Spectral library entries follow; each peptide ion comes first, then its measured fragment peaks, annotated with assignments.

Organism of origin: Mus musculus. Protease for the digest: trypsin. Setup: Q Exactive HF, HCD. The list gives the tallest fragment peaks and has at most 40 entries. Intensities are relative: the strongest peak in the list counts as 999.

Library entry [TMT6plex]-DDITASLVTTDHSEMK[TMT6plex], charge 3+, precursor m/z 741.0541
120.081 → 164
136.076 → 48
145.097 → 172
175.119 → 75
176.160 → 69
188.160 → 52
201.123 → 92 [internal SL]
211.119 → 50
225.098 → 80 [internal HS]
230.170 → 999 [tag ion]
233.129 → 50
248.181 → 464
253.093 → 208 [internal DH]
301.428 → 540
345.196 → 84 [b(1)]
354.141 → 53 [internal TDH]
376.275 → 479 [y(1)]
382.166 → 55
460.224 → 449 [b(2)]
473.254 → 52
507.316 → 273 [y(2)]
573.307 → 274 [b(3)]
636.359 → 57 [y(3)]
637.361 → 96
644.320 → 65
656.346 → 86 [b(4)-H2O]
674.356 → 209 [b(4)]
723.391 → 416 [y(4)]
725.174 → 66
725.204 → 62
745.392 → 276 [b(5)]
814.415 → 338 [b(6)-H2O]
832.427 → 524 [b(6)]
861.451 → 62
927.497 → 72 [b(7)-H2O]
928.501 → 172
945.510 → 79 [b(7)]
946.511 → 97
1938.262 → 49
1952.443 → 53
Match confidence: firm, 99%

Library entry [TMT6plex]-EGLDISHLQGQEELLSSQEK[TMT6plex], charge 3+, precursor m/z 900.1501
175.119 → 59
186.087 → 122 [internal QG]
197.103 → 104 [internal SH-CO]
225.098 → 58 [internal SH]
230.170 → 740 [tag ion]
241.082 → 74 [internal EE-H2O]
242.150 → 54 [internal LQ]
248.181 → 84
251.150 → 72 [internal HL]
259.092 → 52 [internal EE]
297.119 → 100
301.430 → 88
329.238 → 69
338.182 → 77 [internal ISH]
359.212 → 88 [b(1)]
376.275 → 403 [y(1)]
416.234 → 62 [b(2)]
477.266 → 66
482.259 → 110 [b(7)-H2O++]
491.264 → 152 [b(7)++]
501.324 → 70 [a(3)]
505.318 → 211 [y(2)]
529.318 → 96 [b(3)]
616.350 → 58 [y(3)-NH3]
633.377 → 100 [y(3)]
644.345 → 999 [b(4)]
720.409 → 263 [y(4)]
729.435 → 49 [a(5)]
757.429 → 319 [b(5)]
807.441 → 430 [y(5)]
816.467 → 78 [a(6)]
826.451 → 377 [b(6)-H2O]
844.462 → 852 [b(6)]
920.525 → 220 [y(6)]
953.524 → 116 [a(7)]
963.511 → 60 [b(7)-H2O]
981.521 → 170 [b(7)]
1033.611 → 80 [y(7)]
1094.605 → 63 [b(8)]
1095.612 → 65 [b(8) iso1]
Match confidence: firm, 99%